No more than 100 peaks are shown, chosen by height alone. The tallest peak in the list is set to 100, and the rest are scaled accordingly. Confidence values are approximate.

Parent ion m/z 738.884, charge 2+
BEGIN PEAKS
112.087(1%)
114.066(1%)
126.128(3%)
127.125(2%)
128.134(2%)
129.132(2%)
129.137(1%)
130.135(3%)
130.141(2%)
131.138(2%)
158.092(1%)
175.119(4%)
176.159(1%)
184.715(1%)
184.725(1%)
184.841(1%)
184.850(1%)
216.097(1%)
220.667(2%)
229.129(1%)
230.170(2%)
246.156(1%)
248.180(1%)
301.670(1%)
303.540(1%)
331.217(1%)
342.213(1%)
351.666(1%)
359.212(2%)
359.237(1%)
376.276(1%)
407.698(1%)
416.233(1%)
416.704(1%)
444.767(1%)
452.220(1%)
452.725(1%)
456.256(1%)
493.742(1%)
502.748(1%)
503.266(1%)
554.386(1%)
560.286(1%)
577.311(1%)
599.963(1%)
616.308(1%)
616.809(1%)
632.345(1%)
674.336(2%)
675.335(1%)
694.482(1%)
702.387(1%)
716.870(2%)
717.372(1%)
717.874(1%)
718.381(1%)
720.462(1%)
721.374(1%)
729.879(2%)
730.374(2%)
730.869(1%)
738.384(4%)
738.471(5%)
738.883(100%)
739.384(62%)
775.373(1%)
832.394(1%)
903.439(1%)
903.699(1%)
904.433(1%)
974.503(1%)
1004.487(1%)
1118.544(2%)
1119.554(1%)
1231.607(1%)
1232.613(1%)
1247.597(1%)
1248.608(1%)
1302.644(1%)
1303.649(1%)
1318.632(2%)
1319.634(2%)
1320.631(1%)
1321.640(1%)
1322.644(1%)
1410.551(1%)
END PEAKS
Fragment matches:
  175.119 y1 +R
  246.156 y2 +A
  359.237 y3 +L
  702.387 y7
  974.503 y10 +GNT
  359.212 b1 +(tmt)-E
  416.233 b2 +G
  503.266 b3 +S
  560.286 b4 +G
  674.336 b5 +N
  775.373 b6 +T
  832.394 b7 +G
  903.439 b8 +A
  1004.487 b9 +T
  1118.544 b10 +N
  1231.607 b11 +L
  1302.644 b12 +A
  158.092 y1-NH3
  229.129 y2-NH3
  342.213 y3-NH3
  456.256 y4-NH3
  331.217 a1
  729.879 parent-H2O²⁺
  730.374 parent-NH3²⁺
  738.883 parent²⁺
  216.097 int. NT
  112.087 immonium R-NH3
  230.170 cleaved tag
  126.128 reporter ion
  127.125 reporter ion
  128.134 reporter ion
  129.132 reporter ion
  129.137 reporter ion
  130.135 reporter ion
  130.141 reporter ion
  131.138 reporter ion
  675.335 b5 isotope
  730.869 parent-NH3²⁺ isotope
  739.384 parent²⁺ isotope
  1119.554 b10 isotope
  1232.613 b11 isotope
  1303.649 b12 isotope
Best hit: (tmt)-EGSGNTGATNLAR
Confidence: near certain, 99%
Other contenders: none found
Molecular formula: C56[13C]4H102N19[15N]O23 | Monoisotopic mass: 1475.7531 Da | Cleavages seen: 12 of 12 | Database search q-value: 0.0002 | Source protein: Glycerol-3-phosphate acyltransferase (plsY, A0A6M4XDK9) | Residues: 33-45 | Order not shown by the fragments: none

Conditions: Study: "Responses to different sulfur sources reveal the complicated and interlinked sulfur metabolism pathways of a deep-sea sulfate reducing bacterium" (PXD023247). The specimen is from Oceanidesulfovibrio marinus. enzyme=trypsin. How were the spectra acquired? On Q Exactive Plus, using HCD.